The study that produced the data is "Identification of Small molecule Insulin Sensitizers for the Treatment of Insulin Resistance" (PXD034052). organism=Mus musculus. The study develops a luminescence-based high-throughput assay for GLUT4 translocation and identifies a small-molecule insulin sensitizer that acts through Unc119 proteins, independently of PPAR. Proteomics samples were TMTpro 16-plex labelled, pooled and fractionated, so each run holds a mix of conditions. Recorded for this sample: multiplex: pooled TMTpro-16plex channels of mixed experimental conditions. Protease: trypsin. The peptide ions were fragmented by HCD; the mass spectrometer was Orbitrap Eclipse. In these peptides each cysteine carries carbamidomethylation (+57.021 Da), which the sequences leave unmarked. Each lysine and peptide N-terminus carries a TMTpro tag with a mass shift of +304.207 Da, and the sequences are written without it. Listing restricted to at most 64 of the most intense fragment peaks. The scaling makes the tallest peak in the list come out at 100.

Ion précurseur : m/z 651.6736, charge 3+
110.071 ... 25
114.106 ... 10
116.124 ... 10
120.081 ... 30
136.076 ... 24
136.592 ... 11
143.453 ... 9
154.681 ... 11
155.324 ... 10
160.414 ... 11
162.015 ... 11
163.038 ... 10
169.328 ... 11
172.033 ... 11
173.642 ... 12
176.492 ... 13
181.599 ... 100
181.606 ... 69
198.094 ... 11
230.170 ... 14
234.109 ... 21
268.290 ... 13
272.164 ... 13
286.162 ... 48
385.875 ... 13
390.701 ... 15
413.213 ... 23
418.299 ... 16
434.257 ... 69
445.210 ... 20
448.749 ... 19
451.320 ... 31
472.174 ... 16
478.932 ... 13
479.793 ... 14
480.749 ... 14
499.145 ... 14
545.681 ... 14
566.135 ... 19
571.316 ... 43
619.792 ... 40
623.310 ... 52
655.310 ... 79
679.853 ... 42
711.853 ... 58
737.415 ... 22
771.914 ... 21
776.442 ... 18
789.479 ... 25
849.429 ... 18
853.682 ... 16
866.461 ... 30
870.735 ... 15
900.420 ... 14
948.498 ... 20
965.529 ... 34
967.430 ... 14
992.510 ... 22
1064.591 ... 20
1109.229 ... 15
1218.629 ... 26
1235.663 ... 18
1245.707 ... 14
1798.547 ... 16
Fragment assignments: 110.07 -> imm(H), 234.11 -> y2, 286.16 -> b2^2, 434.26 -> b1, 445.21 -> b5^2, 571.32 -> b2, 619.79 -> b8^2, 655.31 -> b9^2, 711.85 -> b10^2, 849.43 -> y8-17, 866.46 -> y8, 948.50 -> y9-17, 965.53 -> y9, 1064.59 -> y10, 1218.63 -> y12-17, 1235.66 -> y12
Peptide: EHM(+15.99)GNVVEALIALTN, carrying a sodium ion in place of a proton (+21.982 Da) at an undetermined site
Confidence: 0.90
Source protein: Huntingtin-interacting protein K (Hypk, Q9CR41); Species: Mus musculus; Measured neutral mass: 1951.999 Da